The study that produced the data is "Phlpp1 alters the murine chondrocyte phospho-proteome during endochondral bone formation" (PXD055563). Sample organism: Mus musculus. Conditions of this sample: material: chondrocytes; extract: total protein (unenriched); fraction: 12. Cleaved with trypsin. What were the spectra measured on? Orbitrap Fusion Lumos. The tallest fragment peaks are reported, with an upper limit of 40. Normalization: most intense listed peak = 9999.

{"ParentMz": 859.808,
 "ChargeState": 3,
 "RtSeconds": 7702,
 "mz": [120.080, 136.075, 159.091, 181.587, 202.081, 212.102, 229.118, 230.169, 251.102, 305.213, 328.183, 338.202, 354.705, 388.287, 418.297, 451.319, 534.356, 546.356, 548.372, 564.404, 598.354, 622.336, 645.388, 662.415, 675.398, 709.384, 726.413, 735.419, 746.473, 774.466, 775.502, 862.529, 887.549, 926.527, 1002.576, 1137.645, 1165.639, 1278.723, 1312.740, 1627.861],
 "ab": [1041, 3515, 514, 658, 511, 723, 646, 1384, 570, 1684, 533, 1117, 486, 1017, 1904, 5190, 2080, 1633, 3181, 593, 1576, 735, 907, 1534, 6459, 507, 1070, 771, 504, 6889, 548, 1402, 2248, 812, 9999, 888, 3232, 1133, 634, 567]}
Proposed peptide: [TMTpro]-LQEVLDYLTNSASLQM[Oxidation]K[TMTpro] (confidence 0.99)
Chemical formula: C101[13C]14H191N23[15N]4O36S; Matched intensity: 79%; Source protein: NEDD8-activating enzyme E1 catalytic subunit (Uba3, Q8C878); Location: 382-398; Protein's organism: Mus musculus
Interpreted peaks: 136.08 Y immonium | 202.08 internal-NS | 229.12 internal-EV | 305.21 whole tag | 328.18 internal-VLD | 418.30 b1 | 451.32 y1 | 534.36 y2-CH4SO | 546.36 b2 | 598.35 y2 | 662.42 y3-CH4SO | 675.40 b3 | 709.38 y3-NH3 | 726.41 y3 | 746.47 a4 | 774.47 b4 | 775.50 y4-CH4SO | 862.53 y5-CH4SO | 887.55 b5 | 926.53 y5 | 1002.58 b6 | 1137.65 a7 | 1165.64 b7 | 1278.72 b8